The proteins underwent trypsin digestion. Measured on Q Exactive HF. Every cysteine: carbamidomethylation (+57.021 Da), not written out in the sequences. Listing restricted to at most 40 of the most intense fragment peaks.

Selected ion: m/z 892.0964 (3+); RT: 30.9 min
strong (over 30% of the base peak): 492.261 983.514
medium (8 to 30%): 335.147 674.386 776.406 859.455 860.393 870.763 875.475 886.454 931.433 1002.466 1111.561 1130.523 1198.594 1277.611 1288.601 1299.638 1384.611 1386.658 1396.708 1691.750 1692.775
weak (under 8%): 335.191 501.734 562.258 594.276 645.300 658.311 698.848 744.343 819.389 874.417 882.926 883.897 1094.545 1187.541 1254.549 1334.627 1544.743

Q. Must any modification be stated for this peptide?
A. Yes. Modification(s): oxidation on M6.

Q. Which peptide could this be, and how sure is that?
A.
1) NAREEM(ox)LAAQGTSTSQPPDELKER: confident

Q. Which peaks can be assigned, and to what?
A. y8²⁺ = 492.261 | b9²⁺ = 501.734 | b11²⁺ = 594.276 | y5 = 674.386 | b7 = 860.393 | precursor-CH4SO³⁺ = 870.763 | y7 = 886.454 | b8 = 931.433 | y8 = 983.514 | b9 = 1002.466 | y9-NH3 = 1094.545 | y9 = 1111.561 | b10 = 1130.523 | b11 = 1187.541 | y10 = 1198.594 | b12 = 1288.601 | y11 = 1299.638 | y14 = 1544.743 | b16 = 1691.750

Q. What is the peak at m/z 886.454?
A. The peak at m/z 886.454 is the ion y7, which here means the last 7 residues (PDELKER), charge 1+.

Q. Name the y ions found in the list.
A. y5, y7, y8, y9, y10, y11 and y14.

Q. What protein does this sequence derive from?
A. Coatomer subunit beta' (A0A7M7PV02), residues 829 to 852; the same sequence is also encoded elsewhere (other genes: 1).